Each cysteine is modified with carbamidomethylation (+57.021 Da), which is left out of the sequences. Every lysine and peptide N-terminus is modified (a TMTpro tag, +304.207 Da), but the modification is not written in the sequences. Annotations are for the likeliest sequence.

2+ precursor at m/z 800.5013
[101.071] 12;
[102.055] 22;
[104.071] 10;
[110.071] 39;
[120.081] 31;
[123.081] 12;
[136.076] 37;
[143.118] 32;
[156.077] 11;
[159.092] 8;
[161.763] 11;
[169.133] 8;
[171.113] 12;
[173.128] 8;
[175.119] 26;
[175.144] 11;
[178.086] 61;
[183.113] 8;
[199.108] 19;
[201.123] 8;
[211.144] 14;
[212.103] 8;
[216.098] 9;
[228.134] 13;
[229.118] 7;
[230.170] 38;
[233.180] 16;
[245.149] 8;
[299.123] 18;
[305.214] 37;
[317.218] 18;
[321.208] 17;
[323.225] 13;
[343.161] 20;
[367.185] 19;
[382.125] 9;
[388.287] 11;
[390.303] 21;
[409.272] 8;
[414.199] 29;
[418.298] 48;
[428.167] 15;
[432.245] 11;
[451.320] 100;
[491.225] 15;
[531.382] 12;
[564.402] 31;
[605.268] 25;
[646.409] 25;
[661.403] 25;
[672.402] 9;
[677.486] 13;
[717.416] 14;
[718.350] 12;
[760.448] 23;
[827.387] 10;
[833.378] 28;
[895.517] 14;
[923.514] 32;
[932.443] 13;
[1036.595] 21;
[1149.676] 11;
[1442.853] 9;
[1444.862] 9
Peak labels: 451.320 (y1), 564.402 (y2), 677.486 (y3), 418.298 (b1), 531.382 (b2), 646.409 (b3), 760.448 (b4), 923.514 (b5), 1036.595 (b6), 1149.676 (b7), 390.303 (a1), 895.517 (a5), 343.161 (int LDN), 136.076 (imm(Y)), 305.214 (whole tag)
Interpretation: LLDNYLIK, probability 99%
Modified residues: only the fixed ones
Elemental formula: C63[13C]14H128N12[15N]4O19
Monoisotopic mass: 1598.9893 Da
Error: -0.8 ppm
Matched intensity: 36%
Backbone bonds with an ion: 7 of 7
Taxon: Homo sapiens
Termini: one end was not made by the enzyme
Order not fixed by the main ion series: none

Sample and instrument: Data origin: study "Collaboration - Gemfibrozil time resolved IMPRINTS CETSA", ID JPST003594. The origin of the sample is Homo sapiens. Experimental condition: strain: PC3; fraction: 18. The protease here was trypsin. These are HCD spectra acquired on Q Exactive.